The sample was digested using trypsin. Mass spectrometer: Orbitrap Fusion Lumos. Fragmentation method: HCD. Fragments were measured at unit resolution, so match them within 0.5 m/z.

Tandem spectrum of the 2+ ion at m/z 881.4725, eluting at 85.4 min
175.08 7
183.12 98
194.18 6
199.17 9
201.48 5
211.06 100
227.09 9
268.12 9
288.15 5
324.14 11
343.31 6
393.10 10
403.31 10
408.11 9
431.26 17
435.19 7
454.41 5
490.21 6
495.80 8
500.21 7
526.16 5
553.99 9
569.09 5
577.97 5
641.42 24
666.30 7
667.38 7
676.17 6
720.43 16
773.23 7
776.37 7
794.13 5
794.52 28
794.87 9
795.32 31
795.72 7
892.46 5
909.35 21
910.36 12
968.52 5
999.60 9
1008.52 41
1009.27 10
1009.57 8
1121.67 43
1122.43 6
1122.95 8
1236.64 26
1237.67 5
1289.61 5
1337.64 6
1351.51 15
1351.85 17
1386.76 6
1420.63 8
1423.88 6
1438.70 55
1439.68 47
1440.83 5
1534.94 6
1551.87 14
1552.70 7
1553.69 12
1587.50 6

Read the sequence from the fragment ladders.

The 2+ precursor ion, m/z 881.4725, has neutral mass 1760.930 Da.

For the y series, read from the C-terminus and start from water plus a proton (19.018):
y1 175.08: +156.06 = R
y(n) 666.30: +491.22 = residues left unassigned
y(n) 794.52: +128.22 = K/Q
y(n) 909.35: +114.83 = D
y(n) 1008.52: +99.17 = V
y(n) 1121.67: +113.15 = L/I
y(n) 1236.64: +114.97 = D
y(n) 1351.85: +115.21 = D
y(n) 1438.70: +86.85 = S
y(n) 1551.87: +113.17 = L/I
Subtract the last y ion from the whole peptide (MH+): 210.07 = a gap (could be L/I + P, in either order)

The b-ion series, read from the N-terminus, with a start of 1.007 (one proton):
b2 211.06: +210.05 = a gap (could be L/I + P, in either order)
b3 324.14: +113.08 = L/I
b5 526.16: +202.02 = a gap (could be A + M, or D + S, or T + T, in either order)
b6 641.42: +115.26 = D
b(n) 968.52: +327.10 = residues left unassigned
b(n) 1337.64: +369.12 = residues left unassigned
Subtracting water and the last b ion from MH+: 406.29 = residues left unassigned

Given the precursor mass, the b ion at 1337.64 and the y ion at 666.30 break bonds that are 241.00 apart: a gap (could be K/Q + L/I, in either order)
Given the precursor mass, the b ion at 1337.64 and the y ion at 175.08 break bonds that are 250.22 apart: a gap (could be H + L/I, or S + Y, in either order)

From these steps alone: <210.05>LSDDLVD(K/Q)<241.00><250.22>R. L is written for L/I.

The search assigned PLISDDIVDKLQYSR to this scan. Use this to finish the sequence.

PL weighs 210.137, for the gap of 210.05.
LQ weighs 241.143, for the gap of 241.00.
YS weighs 250.095, for the gap of 250.22.
Calculated mass 1760.931 Da; observed 1760.930 Da.

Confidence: secure
Assignments: 175.08: y1 | 666.30: y5 | 794.52: y6 | 909.35: y7 | 1008.52: y8 | 1121.67: y9 | 1236.64: y10 | 1351.85: y11 | 1438.70: y12 | 1551.87: y13 | 211.06: b2 | 324.14: b3 | 526.16: b5 | 641.42: b6 | 968.52: b9 | 1337.64: b12 | 408.11: y3-NH3 | 892.46: y7-NH3 | 495.80: y8-H2O^2 | 667.38: y11-H2O^2 | 1420.63: y12-H2O | 393.10: b4-H2O | 183.12: a2 | 910.36: y7 isotope | 1237.67: y10 isotope | 1439.68: y12 isotope | 1552.70: y13 isotope